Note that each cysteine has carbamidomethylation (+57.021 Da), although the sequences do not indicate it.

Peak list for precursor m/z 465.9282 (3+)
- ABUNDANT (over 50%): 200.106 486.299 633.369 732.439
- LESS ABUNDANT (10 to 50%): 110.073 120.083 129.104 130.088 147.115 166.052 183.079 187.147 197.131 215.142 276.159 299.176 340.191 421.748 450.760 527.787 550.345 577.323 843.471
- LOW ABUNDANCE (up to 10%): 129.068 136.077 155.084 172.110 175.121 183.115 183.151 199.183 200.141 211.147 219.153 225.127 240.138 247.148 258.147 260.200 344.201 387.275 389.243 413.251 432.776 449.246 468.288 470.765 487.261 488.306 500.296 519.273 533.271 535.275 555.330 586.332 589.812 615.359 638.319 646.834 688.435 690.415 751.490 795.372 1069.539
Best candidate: ELVNDHSIEVLK
Probability correct: 0.99
Mods: none; Molecular formula: C61H102N16O21; Calculated mass: 1394.7405 Da; Matched intensity: 18%; Backbone bonds with an ion: 8 of 11; Protein: Cof-type HAD-IIB family hydrolase (RAK27_02875, A0AAW9JQ36); Residues: 159-170; Observed mass: 1394.763 Da; Stretches of unproven order: E1-L2, I8-V10
Annotation: 110.073 (imm. H) | 129.104 (y1-H2O) | 130.088 (y1-NH3) | 147.115 (y1) | 215.142 (a2) | 225.127 (b2-H2O) | 260.200 (y2) | 413.251 (y7^2+) | 470.765 (y8^2+) | 519.273 (y9-NH3^2+) | 527.787 (y9^2+) | 577.323 (y10^2+) | 688.435 (y6) | 795.372 (b7)
Probably co-isolated: AQVFPLEK (2+, m/z 466.27): 200.106 (b2) | 276.159 (y2) | 299.176 (b3) | 389.243 (y3) | 486.299 (y4) | 633.369 (y5) | 732.439 (y6)

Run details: Sample details: material: bacterial cells; medium: meat simulation medium; time: exponential growth phase. The sample was digested using trypsin. Fragmentation by HCD; spectra measured on Q Exactive HF-X.